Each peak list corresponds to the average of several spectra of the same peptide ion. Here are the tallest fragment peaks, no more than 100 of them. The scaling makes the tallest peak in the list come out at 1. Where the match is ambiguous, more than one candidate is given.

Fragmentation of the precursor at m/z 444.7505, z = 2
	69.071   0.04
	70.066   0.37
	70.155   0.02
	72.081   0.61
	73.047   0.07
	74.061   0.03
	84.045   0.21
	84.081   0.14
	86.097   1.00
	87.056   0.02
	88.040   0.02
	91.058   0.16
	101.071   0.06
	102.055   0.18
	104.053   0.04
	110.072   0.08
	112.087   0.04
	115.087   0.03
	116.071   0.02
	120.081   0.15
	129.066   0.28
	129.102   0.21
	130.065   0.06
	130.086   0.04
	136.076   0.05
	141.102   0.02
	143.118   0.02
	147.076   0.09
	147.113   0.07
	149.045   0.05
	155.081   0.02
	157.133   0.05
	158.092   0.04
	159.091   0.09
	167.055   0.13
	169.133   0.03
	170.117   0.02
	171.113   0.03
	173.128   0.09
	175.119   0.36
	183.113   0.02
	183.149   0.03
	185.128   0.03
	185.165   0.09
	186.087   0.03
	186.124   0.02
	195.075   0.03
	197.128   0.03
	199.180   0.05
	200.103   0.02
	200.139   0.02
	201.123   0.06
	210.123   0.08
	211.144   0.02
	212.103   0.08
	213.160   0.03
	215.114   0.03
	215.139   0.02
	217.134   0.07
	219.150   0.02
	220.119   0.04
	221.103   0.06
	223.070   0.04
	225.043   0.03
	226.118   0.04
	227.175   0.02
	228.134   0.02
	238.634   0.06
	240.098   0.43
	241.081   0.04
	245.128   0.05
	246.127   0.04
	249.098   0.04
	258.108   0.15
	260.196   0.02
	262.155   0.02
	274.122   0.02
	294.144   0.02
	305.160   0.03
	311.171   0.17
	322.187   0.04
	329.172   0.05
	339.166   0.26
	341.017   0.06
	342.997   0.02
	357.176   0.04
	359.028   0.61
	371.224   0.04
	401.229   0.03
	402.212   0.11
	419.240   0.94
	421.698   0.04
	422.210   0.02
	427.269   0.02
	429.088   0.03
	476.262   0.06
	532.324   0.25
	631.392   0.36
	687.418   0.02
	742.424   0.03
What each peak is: 70.066 is imm P, 72.081 is imm V, 84.045 is imm E-H2O, 86.097 is imm L/I, 101.071 is imm Q, 102.055 is a1, 112.087 is imm R-NH3, 120.081 is imm F, 158.092 is y1-NH3, 175.119 is y1, 183.149 is internal IP-CO, 185.165 is internal VI-CO, 200.139 is internal QV-CO, 211.144 is internal IP, 213.160 is internal VI, 217.134 is internal PF-CO, 228.134 is internal QV, 240.098 is b2-H2O, 241.081 is b2-NH3, 245.128 is internal PF, 258.108 is b2, 305.160 is y2-NH3, 322.187 is y2, 339.166 is b3-H2O, 357.176 is b3, 401.229 is y3-H2O, 402.212 is y3-NH3, 419.240 is y3, 532.324 is y4, 631.392 is y5, 742.424 is y6-NH3
Potential peptides:
#1 EQVIPFR, probability 99%
Modified residues: none
Formula: C41H65N11O11
Monoisotopic mass: 887.4865 Da
Protein match: Adenylate cyclase (cyaA, P00936)
Protein's organism: Escherichia coli
Order not fixed by the main ion series: E1-Q2

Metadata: The sample originates from Escherichia coli. Note that fragmentation was by HCD.